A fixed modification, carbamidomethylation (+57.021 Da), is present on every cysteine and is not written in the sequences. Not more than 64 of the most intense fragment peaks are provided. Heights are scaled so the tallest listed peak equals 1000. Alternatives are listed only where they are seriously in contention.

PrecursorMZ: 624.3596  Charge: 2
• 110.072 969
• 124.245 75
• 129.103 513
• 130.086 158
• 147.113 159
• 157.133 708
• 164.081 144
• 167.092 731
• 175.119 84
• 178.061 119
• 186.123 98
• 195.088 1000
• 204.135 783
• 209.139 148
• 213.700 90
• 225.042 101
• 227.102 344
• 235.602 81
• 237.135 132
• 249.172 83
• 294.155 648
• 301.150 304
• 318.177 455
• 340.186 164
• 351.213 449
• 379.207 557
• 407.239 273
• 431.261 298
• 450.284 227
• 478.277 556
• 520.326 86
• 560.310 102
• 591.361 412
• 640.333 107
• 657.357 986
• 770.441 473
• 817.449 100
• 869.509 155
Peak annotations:
H immonium	110.072
y1-H2O+	129.103
y1-NH3+	130.086
y1+	147.113
a2+	157.133
internal-GH-CO	167.092
y2-H2O+	186.123
internal-GH	195.088
y2+	204.135
internal-HV-CO	209.139
internal-PE	227.102
internal-HV	237.135
internal-GHV	294.155
y3-NH3+	301.150
y3+	318.177
internal-LPE	340.186
a4+	351.213
b4+	379.207
internal-IGHV	407.239
y4+	431.261
a5+	450.284
b5+	478.277
b6+	591.361
y6-NH3+	640.333
y6+	657.357
y7+	770.441
b8+	817.449
y8+	869.509
Possible sequences: {"AIGHVLPELNGK": "99%"}
Chemical formula: C56H94N16O16
Neutral mass: 1246.705 Da

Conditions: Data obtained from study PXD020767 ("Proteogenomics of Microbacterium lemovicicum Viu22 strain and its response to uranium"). The sample derives from Microbacterium sp. LEw-1055. Conditions of this sample: strain: Viu22. Proteolysis: trypsin. Mass spectrometer: Q Exactive HF.